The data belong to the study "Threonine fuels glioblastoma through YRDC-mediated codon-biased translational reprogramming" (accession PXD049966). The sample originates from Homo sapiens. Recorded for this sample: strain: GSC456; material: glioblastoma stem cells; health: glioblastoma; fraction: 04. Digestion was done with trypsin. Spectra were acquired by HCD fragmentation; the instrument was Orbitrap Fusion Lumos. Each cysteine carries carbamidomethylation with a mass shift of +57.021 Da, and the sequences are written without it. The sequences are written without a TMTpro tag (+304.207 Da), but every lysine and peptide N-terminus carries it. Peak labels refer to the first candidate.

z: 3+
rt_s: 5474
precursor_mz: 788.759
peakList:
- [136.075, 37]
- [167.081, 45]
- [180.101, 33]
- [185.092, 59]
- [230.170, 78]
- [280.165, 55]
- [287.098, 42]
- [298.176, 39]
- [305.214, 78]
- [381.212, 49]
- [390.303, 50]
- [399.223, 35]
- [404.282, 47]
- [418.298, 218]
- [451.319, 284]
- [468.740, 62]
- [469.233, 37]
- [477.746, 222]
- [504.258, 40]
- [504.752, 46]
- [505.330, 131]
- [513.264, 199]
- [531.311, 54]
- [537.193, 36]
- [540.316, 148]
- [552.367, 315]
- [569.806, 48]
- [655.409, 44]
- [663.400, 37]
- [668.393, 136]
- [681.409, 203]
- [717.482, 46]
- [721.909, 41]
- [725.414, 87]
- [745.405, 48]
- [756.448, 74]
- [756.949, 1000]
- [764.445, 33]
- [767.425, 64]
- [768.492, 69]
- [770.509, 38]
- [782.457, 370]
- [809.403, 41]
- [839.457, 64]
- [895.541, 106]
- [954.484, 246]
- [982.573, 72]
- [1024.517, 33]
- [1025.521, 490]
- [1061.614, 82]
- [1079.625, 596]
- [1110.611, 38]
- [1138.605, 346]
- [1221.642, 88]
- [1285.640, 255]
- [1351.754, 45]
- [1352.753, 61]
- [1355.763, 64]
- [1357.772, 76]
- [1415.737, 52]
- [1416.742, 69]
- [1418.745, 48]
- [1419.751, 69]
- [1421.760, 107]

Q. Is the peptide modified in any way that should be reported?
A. Modified: yes (oxidation on M9).

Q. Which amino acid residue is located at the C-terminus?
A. That is lysine (K).

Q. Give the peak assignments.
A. 451.32: y1 +K | 552.37: y2 +T | 681.41: y3 +E | 782.46: y4 +T | 895.54: y5 +L | 982.57: y6 +S | 1079.63: y7 +P | 540.32: y7++ | 418.30: b1 +I | 505.33: b2 +S | 668.39: b3 +Y | 725.41: b4 +G | 839.46: b5 +N | 954.48: b6 +D | 1025.52: b7 +A | 1138.61: b8 +L | 1285.64: b9 +M(+15.99) | 663.40: y3-H2O | 764.45: y4-H2O | 1061.61: y7-H2O | 531.31: y7-H2O++ | 1221.64: b9-CH4SO | 390.30: a1 | 1110.61: a8 | 767.43: precursor-CH4SO+++ | 167.08: int(PS-H2O) | 185.09: int(PS) | 280.17: int(PSL-H2O) | 287.10: int(GND) | 298.18: int(PSL) | 399.22: int(PSLT) | 136.08: imm. Y | 305.21: intact tag

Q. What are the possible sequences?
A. {"ISYGNDALM(+15.99)PSLTETK": "99%"}

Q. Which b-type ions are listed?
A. b1, b2, b3, b4, b5, b6, b7, b8 and b9.

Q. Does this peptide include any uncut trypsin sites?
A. Count: 0.

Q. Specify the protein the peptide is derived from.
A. Amyloid-beta precursor protein (APP, P05067), residues 586 to 601.

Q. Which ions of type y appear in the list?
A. y1, y2, y3, y4, y5, y6 and y7.